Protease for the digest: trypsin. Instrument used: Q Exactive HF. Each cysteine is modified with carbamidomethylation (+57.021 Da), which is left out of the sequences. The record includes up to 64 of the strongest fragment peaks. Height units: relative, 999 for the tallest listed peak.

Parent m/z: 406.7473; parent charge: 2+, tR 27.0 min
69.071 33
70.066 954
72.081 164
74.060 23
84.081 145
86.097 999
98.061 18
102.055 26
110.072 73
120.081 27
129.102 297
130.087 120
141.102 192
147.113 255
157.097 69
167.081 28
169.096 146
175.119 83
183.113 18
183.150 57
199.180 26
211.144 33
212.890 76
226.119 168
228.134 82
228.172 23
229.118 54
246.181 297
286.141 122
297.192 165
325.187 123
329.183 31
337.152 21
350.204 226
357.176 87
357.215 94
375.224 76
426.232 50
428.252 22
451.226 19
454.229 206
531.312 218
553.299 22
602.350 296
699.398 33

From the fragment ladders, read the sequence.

With a charge of 2+, the precursor at m/z 406.7473 amounts to 811.480 Da as a neutral molecule.

Reading from the C-terminal end, the y series starts at water plus a proton (19.018):
y1 147.113: +128.095 = K
y2 246.181: +99.068 = V
y3 375.224: +129.043 = E
y? 531.312: +156.088 = a mass that would fit R, or G + V
y? 602.350: +71.038 = A
y? 699.398: +97.048 = P
Step from the last y ion to MH+: 113.09 = L/I

Result: LPA<gap 156.088>EVK, incomplete where a mass is shown. L stands for leucine or isoleucine, which have the same mass.

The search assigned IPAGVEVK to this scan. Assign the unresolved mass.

156.088 Da is GV, whose residues add up to 156.090.
Calculated mass 811.480 Da; observed 811.480 Da.

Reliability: confident, 99%
Marked peaks:
mz,ion
86.097,immonium L/I
70.066,immonium P
129.102,y1-H2O
246.181,y2
602.350,y6
147.113,y1
350.204,y7 2+
531.312,y5
454.229,int PAGVE
141.102,int PA-CO
226.119,int PAG
72.081,immonium V
169.096,int PA
84.081,immonium K-NH3
325.187,int PAGV
286.141,int GVE
130.087,y1-NH3
357.215,y3-H2O
357.176,int AGVE
228.134,int AGV
375.224,y3
157.097,int GV
183.150,a2
229.118,int VE
211.144,b2
699.398,y7
102.055,immonium E
228.172,y2-H2O
553.299,int PAGVEV